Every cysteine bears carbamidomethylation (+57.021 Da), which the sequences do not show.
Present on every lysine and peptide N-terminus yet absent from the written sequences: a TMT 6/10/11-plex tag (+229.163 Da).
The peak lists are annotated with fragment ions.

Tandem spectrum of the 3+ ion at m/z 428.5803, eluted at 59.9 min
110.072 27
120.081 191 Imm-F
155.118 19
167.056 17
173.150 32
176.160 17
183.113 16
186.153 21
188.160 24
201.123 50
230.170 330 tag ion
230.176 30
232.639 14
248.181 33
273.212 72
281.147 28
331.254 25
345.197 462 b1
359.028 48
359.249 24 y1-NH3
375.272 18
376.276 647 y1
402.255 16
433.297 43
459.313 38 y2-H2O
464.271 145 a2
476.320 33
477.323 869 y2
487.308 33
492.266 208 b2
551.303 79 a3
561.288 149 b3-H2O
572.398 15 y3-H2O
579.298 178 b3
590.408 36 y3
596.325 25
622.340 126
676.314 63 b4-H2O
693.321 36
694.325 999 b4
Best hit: DFSDITK
Certainty: secure, 99%
Modified residues: only the fixed ones | Molecular formula: C52[13C]8H96N10[15N]2O18 | Error: +1.3 ppm | Protein: Nucleolar RNA helicase 2 (DDX21, Q9NR30) | Position in protein: 279-285 | Species: Homo sapiens | Residues whose order the peaks leave open: none

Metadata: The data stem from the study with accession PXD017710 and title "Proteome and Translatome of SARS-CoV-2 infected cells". Species sampled: Homo sapiens. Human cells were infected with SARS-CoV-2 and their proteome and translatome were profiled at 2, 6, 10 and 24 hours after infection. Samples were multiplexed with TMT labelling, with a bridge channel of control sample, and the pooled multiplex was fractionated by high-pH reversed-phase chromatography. The enzyme used for digestion was trypsin. Fragmentation: HCD; instrument: Q Exactive HF.